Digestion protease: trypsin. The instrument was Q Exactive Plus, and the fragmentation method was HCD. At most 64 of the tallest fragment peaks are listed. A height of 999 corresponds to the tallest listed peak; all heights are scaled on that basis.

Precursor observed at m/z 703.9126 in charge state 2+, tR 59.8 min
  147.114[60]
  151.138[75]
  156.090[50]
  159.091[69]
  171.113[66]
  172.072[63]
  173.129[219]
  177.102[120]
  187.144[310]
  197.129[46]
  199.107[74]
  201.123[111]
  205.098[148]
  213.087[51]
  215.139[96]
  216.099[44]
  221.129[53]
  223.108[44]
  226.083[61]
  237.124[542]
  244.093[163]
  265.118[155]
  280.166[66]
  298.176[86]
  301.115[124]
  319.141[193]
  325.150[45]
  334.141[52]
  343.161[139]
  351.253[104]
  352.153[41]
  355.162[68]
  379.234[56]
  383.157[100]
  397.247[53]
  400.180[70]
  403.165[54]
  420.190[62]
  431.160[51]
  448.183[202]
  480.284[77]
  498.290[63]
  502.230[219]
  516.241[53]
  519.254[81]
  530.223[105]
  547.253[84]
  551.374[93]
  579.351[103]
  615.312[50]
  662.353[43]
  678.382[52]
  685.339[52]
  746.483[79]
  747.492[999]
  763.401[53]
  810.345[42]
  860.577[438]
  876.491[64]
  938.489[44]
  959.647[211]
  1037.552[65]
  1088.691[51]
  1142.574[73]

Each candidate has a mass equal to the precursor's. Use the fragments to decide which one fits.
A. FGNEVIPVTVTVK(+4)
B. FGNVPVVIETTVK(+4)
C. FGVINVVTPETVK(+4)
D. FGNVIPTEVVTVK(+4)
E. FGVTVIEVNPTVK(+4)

Option A. b and y ions with a match: 11 for A, 6 for B, 3 for C, 5 for D and 3 for E.

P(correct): 99%
Annotation: y1 151.138, y3 351.253, y5 551.374, y7 747.492, y8 860.577, y9 959.647, y10 1088.691, b2 205.098, b3 319.141, b4 448.183, b5 547.253, b4-NH3 431.160, b5-NH3 530.223, a2 177.102, a4 420.190, a5 519.254, internal PVT-H2O 280.166, internal PVT 298.176, internal GNE 301.115, internal NEV-H2O 325.150, internal NEV 343.161, internal PVTV 397.247, internal PVTVT 498.290